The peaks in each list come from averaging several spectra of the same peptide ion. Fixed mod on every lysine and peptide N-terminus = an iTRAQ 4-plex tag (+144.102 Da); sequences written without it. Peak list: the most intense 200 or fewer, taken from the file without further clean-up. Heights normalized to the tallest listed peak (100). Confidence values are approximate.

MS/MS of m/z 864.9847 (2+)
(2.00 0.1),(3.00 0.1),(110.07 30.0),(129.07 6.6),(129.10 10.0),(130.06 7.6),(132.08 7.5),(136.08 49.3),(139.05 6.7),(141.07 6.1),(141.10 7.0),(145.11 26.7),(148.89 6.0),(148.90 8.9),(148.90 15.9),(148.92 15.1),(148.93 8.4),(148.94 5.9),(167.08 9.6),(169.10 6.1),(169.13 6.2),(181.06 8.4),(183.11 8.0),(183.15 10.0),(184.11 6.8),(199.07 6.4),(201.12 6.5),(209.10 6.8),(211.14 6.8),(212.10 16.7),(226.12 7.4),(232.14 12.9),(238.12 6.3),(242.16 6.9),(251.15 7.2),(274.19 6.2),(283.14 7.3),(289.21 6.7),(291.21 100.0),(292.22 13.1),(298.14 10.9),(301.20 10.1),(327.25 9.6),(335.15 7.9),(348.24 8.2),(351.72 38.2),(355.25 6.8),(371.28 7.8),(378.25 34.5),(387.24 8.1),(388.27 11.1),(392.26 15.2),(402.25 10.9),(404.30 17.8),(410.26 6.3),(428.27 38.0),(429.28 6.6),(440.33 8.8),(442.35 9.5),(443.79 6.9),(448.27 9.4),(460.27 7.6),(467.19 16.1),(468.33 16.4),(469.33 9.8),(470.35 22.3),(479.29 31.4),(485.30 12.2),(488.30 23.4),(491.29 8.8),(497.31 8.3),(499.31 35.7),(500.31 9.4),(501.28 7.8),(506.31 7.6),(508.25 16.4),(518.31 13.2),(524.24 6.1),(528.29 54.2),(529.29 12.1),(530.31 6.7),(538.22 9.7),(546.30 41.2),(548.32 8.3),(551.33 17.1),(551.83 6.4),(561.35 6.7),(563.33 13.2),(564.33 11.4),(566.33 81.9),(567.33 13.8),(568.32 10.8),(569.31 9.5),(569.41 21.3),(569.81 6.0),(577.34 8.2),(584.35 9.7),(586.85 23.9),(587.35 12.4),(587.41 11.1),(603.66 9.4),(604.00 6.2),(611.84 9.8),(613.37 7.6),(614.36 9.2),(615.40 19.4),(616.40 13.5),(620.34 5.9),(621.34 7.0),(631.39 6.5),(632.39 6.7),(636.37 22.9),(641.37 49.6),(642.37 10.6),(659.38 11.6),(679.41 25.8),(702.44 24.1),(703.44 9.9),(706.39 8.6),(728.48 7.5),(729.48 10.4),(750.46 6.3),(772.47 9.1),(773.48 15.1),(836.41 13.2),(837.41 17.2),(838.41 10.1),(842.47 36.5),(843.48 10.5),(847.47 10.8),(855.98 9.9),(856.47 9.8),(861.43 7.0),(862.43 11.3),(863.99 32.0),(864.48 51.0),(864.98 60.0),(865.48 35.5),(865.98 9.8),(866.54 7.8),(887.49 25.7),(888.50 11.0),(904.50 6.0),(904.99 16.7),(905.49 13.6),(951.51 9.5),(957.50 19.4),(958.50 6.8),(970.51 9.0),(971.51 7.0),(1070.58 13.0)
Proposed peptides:
#1 SINSILDYISTSK, probability 0.99
Calculated mass: 1727.9549 Da | Share of listed intensity explained: 39% | Backbone bonds with an ion: 10 of 12
What each peak is:
| m/z | ion |
|---|---|
| 291.21 | y1 |
| 378.25 | y2 |
| 479.29 | y3 |
| 566.33 | y4 |
| 679.41 | y5 |
| 842.47 | y6 |
| 957.50 | y7 |
| 1070.58 | y8 |
| 232.14 | b1 |
| 546.30 | b4 |
| 659.38 | b5 |
| 772.47 | b6 |
| 887.49 | b7 |
| 274.19 | y1-NH3 |
| 548.32 | y4-H2O |
| 528.29 | b4-H2O |
| 641.37 | b5-H2O |
| 518.31 | a4 |
| 631.39 | a5 |
| 855.98 | parent-H2O++ |
| 864.98 | parent++ |
| 136.08 | Imm-Y |
| 145.11 | whole tag |
| 292.22 | y1 M+1 |
| 529.29 | b4-H2O M+1 |
| 567.33 | y4 M+1 |
| 642.37 | b5-H2O M+1 |
| 843.48 | y6 M+1 |
| 856.47 | parent-H2O++ M+1 |
| 865.48 | parent++ M+1 |
| 865.98 | parent++ M+2 |
| 888.50 | b7 M+1 |
| 958.50 | y7 M+1 |

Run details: Sample species: Plasmodium falciparum. Fragmentation mode: HCD.